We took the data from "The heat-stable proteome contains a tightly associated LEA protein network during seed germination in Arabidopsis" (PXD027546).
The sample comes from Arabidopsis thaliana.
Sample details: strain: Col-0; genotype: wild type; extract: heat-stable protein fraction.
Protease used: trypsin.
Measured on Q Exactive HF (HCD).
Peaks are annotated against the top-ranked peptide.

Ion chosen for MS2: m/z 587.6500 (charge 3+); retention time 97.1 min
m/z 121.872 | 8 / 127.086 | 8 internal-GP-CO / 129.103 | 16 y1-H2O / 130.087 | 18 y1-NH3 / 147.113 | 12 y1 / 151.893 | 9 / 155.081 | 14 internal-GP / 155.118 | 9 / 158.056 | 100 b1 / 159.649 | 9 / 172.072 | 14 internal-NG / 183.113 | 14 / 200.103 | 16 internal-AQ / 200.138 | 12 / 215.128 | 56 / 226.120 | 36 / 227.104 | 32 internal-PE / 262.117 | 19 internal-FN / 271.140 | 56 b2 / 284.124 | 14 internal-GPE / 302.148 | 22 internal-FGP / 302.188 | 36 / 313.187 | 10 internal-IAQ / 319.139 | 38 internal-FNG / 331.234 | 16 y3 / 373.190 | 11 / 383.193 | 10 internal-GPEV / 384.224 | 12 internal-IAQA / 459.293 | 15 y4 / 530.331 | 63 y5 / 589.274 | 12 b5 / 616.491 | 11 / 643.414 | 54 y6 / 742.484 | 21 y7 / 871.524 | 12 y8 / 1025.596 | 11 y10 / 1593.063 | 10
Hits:
- [Carbamyl]-NIFNGFGPEVIAQALK (90%)
PTMs: carbamylation on the N-terminus | Molecular formula: C81H125N21O23 | Calculated monoisotopic mass: 1759.9257 Da | Precursor mass error: +1.4 ppm | Bond coverage: 11 of 15 | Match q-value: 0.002 | Residues the ladder does not order: F3-G5, G7-P8, A14-L15